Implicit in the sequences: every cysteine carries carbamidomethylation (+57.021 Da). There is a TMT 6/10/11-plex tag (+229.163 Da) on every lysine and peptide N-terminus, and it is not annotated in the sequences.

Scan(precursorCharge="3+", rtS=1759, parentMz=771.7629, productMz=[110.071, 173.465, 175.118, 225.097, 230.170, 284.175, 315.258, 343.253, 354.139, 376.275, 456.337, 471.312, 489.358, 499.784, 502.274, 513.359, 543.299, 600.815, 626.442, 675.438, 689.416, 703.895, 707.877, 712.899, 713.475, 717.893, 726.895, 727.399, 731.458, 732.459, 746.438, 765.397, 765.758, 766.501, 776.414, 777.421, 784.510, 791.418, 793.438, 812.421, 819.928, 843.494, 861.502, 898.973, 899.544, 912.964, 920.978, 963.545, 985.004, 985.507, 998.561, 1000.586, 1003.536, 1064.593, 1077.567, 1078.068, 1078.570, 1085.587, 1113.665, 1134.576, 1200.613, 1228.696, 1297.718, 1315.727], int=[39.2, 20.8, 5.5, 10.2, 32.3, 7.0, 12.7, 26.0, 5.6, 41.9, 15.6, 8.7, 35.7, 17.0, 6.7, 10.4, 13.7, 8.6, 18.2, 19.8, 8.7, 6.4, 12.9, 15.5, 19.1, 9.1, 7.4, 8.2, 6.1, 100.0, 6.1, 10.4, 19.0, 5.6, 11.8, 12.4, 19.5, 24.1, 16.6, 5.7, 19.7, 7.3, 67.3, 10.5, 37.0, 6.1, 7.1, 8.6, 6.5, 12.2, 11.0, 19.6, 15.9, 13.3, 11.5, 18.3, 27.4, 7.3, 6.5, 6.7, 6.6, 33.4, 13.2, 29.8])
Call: LIGLSAN(+0.98)TLDSHEGWIK
How sure: almost certain, 99%
Mods: deamidation on N7
Theoretical neutral mass: 2312.2782 Da
Precursor error: -4.9 ppm
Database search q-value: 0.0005
Observed mass: 2312.267 Da
Explained peaks: 110.071 imm(H); 225.097 int(SH); 230.170 intact tag; 315.258 a1; 343.253 b1; 354.139 int(SHE); 376.275 y1; 456.337 b2; 489.358 y2; 499.784 y6++; 513.359 b3; 543.299 y7++; 600.815 y8++; 626.442 b4; 675.438 y3; 707.877 y10++; 713.475 b5; 717.893 b12-H2O++; 726.895 b12++; 727.399 b12++ iso1; 732.459 y4; 765.397 y11++; 765.758 parent-H2O+++; 766.501 b6-H2O; 784.510 b6; 791.418 b13++; 819.928 b14++; 843.494 y5-H2O; 861.502 y5; 899.544 b7; 912.964 b15++; 998.561 y6; 1000.586 b8; 1085.587 y7; 1113.665 b9; 1200.613 y8; 1228.696 b10; 1297.718 b11-H2O; 1315.727 b11

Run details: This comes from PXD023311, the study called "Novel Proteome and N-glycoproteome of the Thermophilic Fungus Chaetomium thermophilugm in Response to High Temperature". The analysed material came from Thermochaetoides thermophila. Sample conditions: strain: CGMCC 3.17990; material: mycelium; medium: CCM medium; time: 3 days growth; temperature: 30, 50 and 55 °C mixed in one TMT set; fraction: 4. Proteins were subjected to digestion with trypsin. Acquisition details: instrument Q Exactive Plus, fragmentation HCD.